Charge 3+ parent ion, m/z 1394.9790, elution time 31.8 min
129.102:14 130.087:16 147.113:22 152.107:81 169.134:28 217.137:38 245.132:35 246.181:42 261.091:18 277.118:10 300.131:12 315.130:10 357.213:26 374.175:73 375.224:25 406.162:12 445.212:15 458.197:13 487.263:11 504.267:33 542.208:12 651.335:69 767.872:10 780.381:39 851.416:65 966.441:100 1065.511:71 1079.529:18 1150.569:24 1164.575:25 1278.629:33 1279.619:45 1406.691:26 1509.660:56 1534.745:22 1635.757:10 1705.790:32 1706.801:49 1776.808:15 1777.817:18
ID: LMEIAQQQHAQQQTAGADASANNAK[+68.0262]DDDVVDAEFEEVK (secure)
Error: +1.6 ppm
Explained intensity: 90%
Bond coverage: 22 of 37
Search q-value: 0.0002
Residues whose order the peaks leave open: L1-M2, A5-H9, T14-N23
Fragment matches: 129.102 y1-H2O, 130.087 y1-NH3, 147.113 y1, 217.137 a2, 245.132 b2, 246.181 y2, 261.091 int. ME, 277.118 int. EF, 300.131 int. ANN, 315.130 int. AGAD, 357.213 y3-H2O, 374.175 b3, 375.224 y3, 406.162 int. EFE, 445.212 int. MEIA, 487.263 b4, 504.267 y4, 542.208 int. K[+68.0262]DDD, 651.335 y5, 767.872 b13++, 780.381 y6, 851.416 y7, 966.441 y8, 1065.511 y9, 1079.529 b9, 1150.569 b10, 1164.575 y10, 1278.629 b11, 1279.619 y11, 1406.691 b12, 1509.660 y13, 1534.745 b13, 1705.790 y14, 1706.801 y14 13C, 1776.808 y15, 1777.817 y15 13C

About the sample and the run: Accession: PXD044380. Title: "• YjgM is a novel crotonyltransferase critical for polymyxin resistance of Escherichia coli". Source organism: Escherichia coli. Proteolysis: trypsin. The measurements used Q Exactive as the mass spectrometer and HCD for fragmentation.